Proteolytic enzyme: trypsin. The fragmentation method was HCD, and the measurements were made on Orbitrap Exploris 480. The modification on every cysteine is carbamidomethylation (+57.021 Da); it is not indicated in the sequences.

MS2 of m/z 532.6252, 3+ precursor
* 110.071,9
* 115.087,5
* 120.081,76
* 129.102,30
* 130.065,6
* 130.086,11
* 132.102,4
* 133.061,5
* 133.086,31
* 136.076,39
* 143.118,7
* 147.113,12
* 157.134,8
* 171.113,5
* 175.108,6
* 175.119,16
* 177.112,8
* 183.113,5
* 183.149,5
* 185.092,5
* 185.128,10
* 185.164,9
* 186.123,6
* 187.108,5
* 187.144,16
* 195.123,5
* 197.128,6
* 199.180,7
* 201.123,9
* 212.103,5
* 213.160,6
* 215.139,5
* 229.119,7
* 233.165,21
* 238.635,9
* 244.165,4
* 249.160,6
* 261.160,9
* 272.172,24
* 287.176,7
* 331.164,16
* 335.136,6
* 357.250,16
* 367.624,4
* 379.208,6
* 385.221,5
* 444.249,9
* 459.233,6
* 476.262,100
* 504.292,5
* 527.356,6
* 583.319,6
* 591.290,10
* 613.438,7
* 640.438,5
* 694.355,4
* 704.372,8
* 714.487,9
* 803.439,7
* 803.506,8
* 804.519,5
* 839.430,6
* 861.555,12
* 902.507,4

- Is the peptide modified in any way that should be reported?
  Negative.

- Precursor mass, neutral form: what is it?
  First m/z − 1.00728, then × 3: 1594.854 Da.

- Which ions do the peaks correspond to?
  y1 175.119, y3 379.208, y4 476.262, y4²⁺ 238.635, y5 591.290, y6 704.372, y7 803.439, y8 902.507, b2 261.160, b6 694.355, y4-NH3 459.233, a2 233.165, VI-CO internal 185.164, ID-CO internal 201.123, VI internal 213.160, ID internal 229.119, NGY internal 335.136, F immonium 120.081, Y immonium 136.076

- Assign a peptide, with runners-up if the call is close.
  LFNGYVVVIDPGFR
Posterior probability: 99%
Likely interfering peptide: FLYIGLPLK (2+), giving y1 147.113, y3 357.250, y5 527.356, y6 640.438, y7 803.506